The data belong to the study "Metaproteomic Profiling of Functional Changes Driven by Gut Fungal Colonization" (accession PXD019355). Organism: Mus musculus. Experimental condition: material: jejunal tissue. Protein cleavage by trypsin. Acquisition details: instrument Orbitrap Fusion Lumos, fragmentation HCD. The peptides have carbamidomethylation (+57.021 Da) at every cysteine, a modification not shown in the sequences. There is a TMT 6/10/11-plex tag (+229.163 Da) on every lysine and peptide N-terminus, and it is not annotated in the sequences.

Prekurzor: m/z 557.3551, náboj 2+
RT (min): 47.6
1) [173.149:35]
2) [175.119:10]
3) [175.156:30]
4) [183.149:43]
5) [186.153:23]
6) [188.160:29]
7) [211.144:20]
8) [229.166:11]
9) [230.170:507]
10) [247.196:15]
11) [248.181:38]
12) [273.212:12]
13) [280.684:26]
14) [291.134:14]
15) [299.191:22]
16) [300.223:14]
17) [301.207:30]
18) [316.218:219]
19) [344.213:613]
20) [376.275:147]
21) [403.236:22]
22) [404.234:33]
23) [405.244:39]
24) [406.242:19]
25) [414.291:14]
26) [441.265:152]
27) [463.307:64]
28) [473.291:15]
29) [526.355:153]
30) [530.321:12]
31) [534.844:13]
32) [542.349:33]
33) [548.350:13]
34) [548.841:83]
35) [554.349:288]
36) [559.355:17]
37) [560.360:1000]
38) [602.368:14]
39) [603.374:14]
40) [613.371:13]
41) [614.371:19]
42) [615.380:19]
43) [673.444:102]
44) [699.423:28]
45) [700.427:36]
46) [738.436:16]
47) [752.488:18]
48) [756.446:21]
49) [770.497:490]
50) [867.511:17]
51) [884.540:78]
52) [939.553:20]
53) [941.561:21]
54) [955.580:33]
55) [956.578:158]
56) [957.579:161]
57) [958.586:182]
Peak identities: 376.275 is y(1) +K, 463.307 is y(2) +S, 560.360 is y(3) +P, 301.207 is b(1) +A, 554.349 is b(4) +GVP, 738.436 is b(6) +PS, 542.349 is y(3)-H2O, 273.212 is a(1), 526.355 is a(4), 548.350 is prec-H2O++, 548.841 is prec-NH3++, 230.170 is cleaved tag
Candidate: AGVPPSK - more likely than not
Measured neutral mass: 1112.696 Da